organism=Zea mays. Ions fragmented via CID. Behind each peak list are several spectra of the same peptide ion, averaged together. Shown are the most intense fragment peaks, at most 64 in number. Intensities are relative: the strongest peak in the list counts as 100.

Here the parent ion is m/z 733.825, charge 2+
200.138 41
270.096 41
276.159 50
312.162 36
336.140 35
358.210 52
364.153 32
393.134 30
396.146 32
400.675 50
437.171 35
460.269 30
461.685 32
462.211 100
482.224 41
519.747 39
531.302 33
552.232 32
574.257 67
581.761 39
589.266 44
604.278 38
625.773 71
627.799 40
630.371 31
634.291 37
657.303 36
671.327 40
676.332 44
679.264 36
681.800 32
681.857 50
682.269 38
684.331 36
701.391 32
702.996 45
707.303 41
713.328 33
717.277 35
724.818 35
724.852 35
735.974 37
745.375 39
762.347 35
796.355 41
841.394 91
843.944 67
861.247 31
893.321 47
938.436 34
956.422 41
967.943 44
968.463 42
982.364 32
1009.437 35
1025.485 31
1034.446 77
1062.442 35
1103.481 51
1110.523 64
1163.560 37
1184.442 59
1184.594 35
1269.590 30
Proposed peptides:
  SEFFDHELGEEK | confident
Modifications: none | Share of listed intensity explained: 24% | Bond coverage: 7 of 11
Explained peaks: 462.211 is y4, 841.394 is y7, 1034.446 is a9, 625.773 is y10^2, 1103.481 is y9, 276.159 is y2, 956.422 is y8, 724.818 is precursor-H2O^2, 1062.442 is b9, 552.232 is y9^2, 364.153 is b3, 681.800 is y11-NH3^2